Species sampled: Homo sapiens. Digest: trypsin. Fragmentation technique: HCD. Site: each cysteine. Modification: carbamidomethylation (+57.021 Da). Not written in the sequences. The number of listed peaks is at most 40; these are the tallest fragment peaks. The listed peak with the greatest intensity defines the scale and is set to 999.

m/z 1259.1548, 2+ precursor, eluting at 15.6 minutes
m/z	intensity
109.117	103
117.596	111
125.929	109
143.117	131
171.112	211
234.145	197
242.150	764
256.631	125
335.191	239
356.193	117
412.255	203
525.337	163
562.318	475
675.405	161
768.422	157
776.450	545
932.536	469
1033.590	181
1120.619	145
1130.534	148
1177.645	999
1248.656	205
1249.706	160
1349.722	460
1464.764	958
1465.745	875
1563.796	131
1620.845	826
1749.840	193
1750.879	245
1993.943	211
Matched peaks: 143.12 (a2), 171.11 (b2), 234.15 (y2), 242.15 (LQ internal), 335.19 (y3), 356.19 (QLN internal), 412.26 (b4), 525.34 (b5), 562.32 (y5), 675.41 (y6), 768.42 (b7), 776.45 (y7), 932.54 (y9), 1033.59 (y10), 1120.62 (y11), 1177.65 (y12), 1248.66 (y13), 1349.72 (y14), 1464.76 (y15), 1563.80 (y16), 1620.85 (y17)
Top hit: AVLQLNEEGVDTAGSTGVTLNLTSK
Conf.: near certain, 99%
Not ruled out: none close
Modifications: none
Formula: C106H181N29O41
Theoretical neutral mass: 2516.2970 Da
Error: -0.8 ppm
Explained intensity: 77%
From protein: Corticosteroid-binding globulin (SERPINA6, P08185)
Location: 349-373
Neutral mass: 2516.295 Da